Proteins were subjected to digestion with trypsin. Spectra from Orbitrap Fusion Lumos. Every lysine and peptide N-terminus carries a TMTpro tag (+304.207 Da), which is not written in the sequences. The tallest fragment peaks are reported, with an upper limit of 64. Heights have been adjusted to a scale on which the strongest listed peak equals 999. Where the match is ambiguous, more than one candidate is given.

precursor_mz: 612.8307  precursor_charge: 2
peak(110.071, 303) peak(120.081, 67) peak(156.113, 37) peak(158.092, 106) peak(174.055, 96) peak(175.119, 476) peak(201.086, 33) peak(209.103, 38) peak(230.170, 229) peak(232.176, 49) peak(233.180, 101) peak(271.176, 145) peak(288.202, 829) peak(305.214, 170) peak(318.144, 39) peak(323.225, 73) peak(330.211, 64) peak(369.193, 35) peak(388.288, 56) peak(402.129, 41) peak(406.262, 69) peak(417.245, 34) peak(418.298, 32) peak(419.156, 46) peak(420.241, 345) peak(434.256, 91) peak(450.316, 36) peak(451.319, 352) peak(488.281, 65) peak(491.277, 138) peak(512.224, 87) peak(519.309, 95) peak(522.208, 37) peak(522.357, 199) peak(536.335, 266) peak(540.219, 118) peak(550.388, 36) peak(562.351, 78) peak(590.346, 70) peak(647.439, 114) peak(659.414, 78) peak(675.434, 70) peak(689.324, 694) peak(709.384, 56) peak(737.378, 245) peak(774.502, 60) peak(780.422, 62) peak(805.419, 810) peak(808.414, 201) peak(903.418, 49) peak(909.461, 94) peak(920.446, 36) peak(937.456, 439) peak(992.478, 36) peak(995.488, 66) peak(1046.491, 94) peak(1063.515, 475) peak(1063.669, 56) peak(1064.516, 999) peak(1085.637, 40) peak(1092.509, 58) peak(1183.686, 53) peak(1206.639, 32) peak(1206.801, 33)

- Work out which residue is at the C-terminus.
  R (arginine).

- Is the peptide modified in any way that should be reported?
  Yes: dioxidation on W3.

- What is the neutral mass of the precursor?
  Computed: 1223.647 Da. Method: (m/z − 1.00728) × 2.

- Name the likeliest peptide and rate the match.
  DVW[Dioxidation]AELR
P(correct): 0.90
Competing matches: n/a

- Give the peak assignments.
  158.092 [y1-NH3] | 175.119 [y1] | 201.086 [internal-AE] | 271.176 [y2-NH3] | 288.202 [y2] | 305.214 [tag ion] | 318.144 [internal-VW[Dioxidation]] | 417.245 [y3] | 419.156 [internal-W[Dioxidation]AE] | 420.241 [b1] | 488.281 [y4] | 519.309 [b2] | 689.324 [y5-NH3] | 709.384 [a3] | 737.378 [b3] | 780.422 [a4] | 805.419 [y6] | 808.414 [b4] | 909.461 [a5] | 937.456 [b5]

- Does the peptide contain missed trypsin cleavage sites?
  No missed sites.

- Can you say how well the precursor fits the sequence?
  The computed m/z is 612.8308; the error is therefore -0.2 ppm.

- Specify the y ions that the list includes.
  y1, y2, y3, y4 and y6.

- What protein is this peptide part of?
  Carnitine O-palmitoyltransferase 2, mitochondrial (Cpt2, P52825), residues 297 to 303.